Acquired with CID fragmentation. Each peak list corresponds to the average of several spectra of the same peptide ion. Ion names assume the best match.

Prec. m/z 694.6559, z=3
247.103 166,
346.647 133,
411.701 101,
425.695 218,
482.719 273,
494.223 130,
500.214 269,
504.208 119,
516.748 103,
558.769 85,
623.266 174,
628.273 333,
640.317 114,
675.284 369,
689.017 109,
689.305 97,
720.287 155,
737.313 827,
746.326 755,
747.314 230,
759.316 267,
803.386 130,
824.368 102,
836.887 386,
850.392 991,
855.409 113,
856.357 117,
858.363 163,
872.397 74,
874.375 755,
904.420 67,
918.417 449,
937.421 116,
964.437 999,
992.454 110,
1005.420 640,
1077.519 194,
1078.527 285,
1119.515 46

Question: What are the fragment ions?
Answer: 247.103 -> y2, 675.284 -> y5, 746.326 -> y6, 874.375 -> y7, 1005.420 -> y8, 494.223 -> b4, 623.266 -> b5, 737.313 -> b6, 850.392 -> b7, 425.695 -> b7(2+), 964.437 -> b8, 482.719 -> b8(2+), 1077.519 -> b9, 836.887 -> b14(2+), 918.417 -> b15(2+), 720.287 -> b6-17, 500.214 -> int AQHY

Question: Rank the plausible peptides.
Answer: DHLQENINIMQAQHYPM
How sure: confident

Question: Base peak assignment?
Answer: The annotation at m/z 964.437 is b8, which stands for the first 8 residues (DHLQENIN), charge 1+.

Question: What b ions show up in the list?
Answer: b4, b5, b6, b7, b8, b9, b14 and b15.

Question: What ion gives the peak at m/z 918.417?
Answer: Ion b15(2+) is the peak at m/z 918.417: the first 15 residues (DHLQENINIMQAQHY), charge 2+.

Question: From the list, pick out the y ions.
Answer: y2, y5, y6, y7 and y8.